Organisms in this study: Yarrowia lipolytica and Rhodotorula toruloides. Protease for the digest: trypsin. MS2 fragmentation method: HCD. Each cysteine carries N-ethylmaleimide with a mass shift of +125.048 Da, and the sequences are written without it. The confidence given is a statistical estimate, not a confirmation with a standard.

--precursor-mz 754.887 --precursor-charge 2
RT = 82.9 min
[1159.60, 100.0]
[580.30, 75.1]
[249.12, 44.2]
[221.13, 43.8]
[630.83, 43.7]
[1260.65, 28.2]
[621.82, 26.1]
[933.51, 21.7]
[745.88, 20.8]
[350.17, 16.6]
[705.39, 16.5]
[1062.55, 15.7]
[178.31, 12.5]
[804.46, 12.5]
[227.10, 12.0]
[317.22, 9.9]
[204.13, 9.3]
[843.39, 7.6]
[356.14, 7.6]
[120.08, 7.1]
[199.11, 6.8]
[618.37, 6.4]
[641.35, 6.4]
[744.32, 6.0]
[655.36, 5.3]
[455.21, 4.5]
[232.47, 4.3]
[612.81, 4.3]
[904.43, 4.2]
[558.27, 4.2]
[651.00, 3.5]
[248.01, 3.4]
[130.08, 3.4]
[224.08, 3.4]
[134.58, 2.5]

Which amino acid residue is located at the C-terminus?
Lysine, K.

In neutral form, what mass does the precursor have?
Multiplying (m/z − 1.00728) by 2 gives a neutral mass of 1507.759 Da.

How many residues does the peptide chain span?
A total of 14 residues.

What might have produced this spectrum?
TFTPEEVSAMVLGK 99%

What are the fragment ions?
1159.60 is y11, 580.30 is y11++, 249.12 is b2, 221.13 is a2, 630.83 is y12++, 1260.65 is y12, 621.82 is y12-H2O++, 933.51 is y9, 745.88 is p-H2O++, 350.17 is b3, 705.39 is y7, 1062.55 is y10, 804.46 is y8, 227.10 is internal PE, 317.22 is y3, 204.13 is y2, 356.14 is internal PEE, 120.08 is Imm-F, 199.11 is internal TP, 455.21 is internal PEEV, 130.08 is y1-NH3

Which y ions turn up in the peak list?
y2, y3, y7, y8, y9, y10, y11 and y12.

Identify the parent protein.
non-chaperonin molecular chaperone ATPase (RHTO0S_03e07932g, A0A061AMC0, Rhodotorula toruloides), residues 145 to 158 (not unique: other genes encoding it, 3).

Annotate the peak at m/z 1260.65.
It is y12 at m/z 1260.65: the last 12 residues (TPEEVSAMVLGK), charge 1+.